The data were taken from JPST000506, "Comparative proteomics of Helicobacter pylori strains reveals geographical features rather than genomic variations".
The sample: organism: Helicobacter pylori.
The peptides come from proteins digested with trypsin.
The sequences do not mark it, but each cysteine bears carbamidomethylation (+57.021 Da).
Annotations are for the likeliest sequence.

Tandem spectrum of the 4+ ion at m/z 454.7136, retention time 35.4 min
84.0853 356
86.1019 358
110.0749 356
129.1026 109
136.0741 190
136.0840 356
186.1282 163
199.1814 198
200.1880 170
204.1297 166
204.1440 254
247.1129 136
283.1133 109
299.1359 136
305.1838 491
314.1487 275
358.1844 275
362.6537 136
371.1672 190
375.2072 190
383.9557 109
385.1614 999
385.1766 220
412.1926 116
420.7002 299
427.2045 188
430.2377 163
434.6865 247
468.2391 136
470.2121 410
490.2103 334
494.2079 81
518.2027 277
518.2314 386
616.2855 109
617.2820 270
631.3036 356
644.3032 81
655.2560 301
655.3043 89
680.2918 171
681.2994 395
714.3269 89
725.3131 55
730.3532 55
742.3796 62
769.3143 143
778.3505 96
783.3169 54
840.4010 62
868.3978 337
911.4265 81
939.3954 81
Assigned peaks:
y3 +TGK	305.1838
y4 +Y	468.2391
y5 +Y	631.3036
y6 +M(+15.99)	778.3505
b4	358.1844
b7 +CHN	769.3143
b7^2+	385.1614
b8 +V	868.3978
b9^2+ +A	470.2121
y1-H2O	129.1026
imm(Y)	136.0741
Match: RGSGCHNVAVM(+15.99)YYTGK
Confidence: 0.99
Elemental formula: C76H118N24O24S2 | Theoretical neutral mass: 1814.8192 Da | Error: +3.3 ppm | Cleavages seen: 8 of 15 | Order not fixed by the main ion series: R1-G4, C5-N7, T14-K16